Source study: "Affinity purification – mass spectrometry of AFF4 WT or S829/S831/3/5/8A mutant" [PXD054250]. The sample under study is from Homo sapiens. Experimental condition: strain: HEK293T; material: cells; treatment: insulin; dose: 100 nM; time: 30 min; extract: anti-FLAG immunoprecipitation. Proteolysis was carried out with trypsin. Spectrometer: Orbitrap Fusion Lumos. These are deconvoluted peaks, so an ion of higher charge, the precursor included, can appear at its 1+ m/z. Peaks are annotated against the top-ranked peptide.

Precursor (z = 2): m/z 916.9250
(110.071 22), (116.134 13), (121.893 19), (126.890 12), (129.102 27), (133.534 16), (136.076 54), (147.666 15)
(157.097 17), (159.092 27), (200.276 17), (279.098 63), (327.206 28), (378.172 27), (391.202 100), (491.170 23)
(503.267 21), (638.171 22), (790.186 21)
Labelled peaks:
y1-H2O: 129.10
imm. Y: 136.08
imm. W: 159.09
b2: 279.10
y3-CH4SO: 327.21
b3: 378.17
y3: 391.20
Assignment: YDVETETWTFVAPM(ox)K - possible, 60%